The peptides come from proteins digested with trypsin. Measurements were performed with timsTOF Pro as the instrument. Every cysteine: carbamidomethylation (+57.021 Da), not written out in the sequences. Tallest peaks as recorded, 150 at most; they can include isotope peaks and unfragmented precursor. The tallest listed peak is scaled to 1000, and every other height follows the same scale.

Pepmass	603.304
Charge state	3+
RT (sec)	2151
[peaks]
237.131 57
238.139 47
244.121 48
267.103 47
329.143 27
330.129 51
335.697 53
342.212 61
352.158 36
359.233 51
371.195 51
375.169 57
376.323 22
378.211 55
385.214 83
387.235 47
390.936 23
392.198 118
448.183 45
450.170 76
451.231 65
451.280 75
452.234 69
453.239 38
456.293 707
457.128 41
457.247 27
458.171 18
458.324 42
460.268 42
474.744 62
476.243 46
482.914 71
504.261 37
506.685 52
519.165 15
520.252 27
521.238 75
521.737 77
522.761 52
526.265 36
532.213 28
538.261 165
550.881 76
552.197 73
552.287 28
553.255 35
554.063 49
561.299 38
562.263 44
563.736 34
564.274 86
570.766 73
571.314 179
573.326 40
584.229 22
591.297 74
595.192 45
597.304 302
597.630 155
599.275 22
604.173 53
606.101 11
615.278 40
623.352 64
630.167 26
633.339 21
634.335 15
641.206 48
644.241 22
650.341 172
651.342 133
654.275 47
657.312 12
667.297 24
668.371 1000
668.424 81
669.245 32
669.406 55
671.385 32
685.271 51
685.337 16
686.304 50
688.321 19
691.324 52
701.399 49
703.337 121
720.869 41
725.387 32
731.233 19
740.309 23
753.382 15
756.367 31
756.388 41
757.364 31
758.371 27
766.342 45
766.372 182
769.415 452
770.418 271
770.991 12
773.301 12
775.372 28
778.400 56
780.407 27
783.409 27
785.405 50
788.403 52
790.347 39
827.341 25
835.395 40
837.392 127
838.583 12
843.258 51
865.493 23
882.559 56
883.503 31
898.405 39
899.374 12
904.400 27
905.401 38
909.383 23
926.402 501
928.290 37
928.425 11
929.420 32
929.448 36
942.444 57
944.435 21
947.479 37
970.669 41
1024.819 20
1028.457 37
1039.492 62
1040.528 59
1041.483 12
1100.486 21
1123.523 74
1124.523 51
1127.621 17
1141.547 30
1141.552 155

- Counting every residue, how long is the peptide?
  16 residues.

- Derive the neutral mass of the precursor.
  Mass (neutral) 1806.890 Da, computed as (m/z − 1.00728) × 3.

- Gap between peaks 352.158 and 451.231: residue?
  The separation is 99.073, consistent with valine (V) at residue mass 99.068.

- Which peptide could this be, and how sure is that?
  1) VHDVSLDCLTPDPALR (confidence 0.99)

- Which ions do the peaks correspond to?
  668.371 (y6+) | 456.293 (y4+) | 926.402 (b8+) | 769.415 (y7+) | 597.304 (precursor-H2O+++) | 770.418 (y7+ isotope) | 766.372 (b7+) | 571.314 (y5+) | 538.261 (b5+) | 597.630 (precursor-NH3+++) | 385.214 (y7++) | 570.766 (b10++) | 451.231 (b4+) | 1039.492 (b9+) | 342.212 (y3-NH3+) | 375.169 (int(CLT)) | 237.131 (b2+) | 359.233 (y3+) | 898.405 (a8+) | 352.158 (b3+) | 520.252 (b9++) | 865.493 (y8-NH3+) | 633.339 (b6-H2O+)

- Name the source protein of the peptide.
  Pyrimidine 5'-nucleotidase family protein (CCNA_00284, A0A0H3C5K2), residues 82 to 97.